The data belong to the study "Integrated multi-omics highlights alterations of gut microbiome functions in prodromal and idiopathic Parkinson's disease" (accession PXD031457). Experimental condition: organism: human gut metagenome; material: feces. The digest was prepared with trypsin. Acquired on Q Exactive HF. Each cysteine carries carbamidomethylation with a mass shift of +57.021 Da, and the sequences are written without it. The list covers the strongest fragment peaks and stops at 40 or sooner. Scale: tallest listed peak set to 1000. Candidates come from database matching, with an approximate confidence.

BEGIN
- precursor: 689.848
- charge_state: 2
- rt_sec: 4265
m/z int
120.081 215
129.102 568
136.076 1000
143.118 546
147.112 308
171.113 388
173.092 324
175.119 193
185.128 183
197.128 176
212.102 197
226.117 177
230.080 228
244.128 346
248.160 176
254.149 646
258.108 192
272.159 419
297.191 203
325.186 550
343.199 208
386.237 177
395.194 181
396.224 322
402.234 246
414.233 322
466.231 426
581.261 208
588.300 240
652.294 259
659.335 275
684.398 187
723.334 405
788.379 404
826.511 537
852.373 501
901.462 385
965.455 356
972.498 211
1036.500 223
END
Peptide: GLTAAIEAADAM(+15.99)TK (99%)
Modifications: oxidation on M12; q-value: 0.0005; Observed mass: 1377.681 Da; Residues whose order the peaks leave open: G1-L2
Assigned peaks: y1-H2O+ = 129.102, a2+ = 143.118, y1+ = 147.112, b2+ = 171.113, TA internal = 173.092, AI internal = 185.128, TAA-H2O internal = 226.117, TAA internal = 244.128, y2+ = 248.160, b3-H2O+ = 254.149, AAD internal = 258.108, b3+ = 272.159, b4-H2O+ = 325.186, b4+ = 343.199, a5+ = 386.237, y3+ = 395.194, b5-H2O+ = 396.224, y4-CH4SO+ = 402.234, b5+ = 414.233, y4+ = 466.231, y5+ = 581.261, y6-CH4SO+ = 588.300, y6+ = 652.294, y7-CH4SO+ = 659.335, y7+ = 723.334, y8-CH4SO+ = 788.379, y8+ = 852.373, y9-CH4SO+ = 901.462, y9+ = 965.455, y10-CH4SO+ = 972.498, y10+ = 1036.500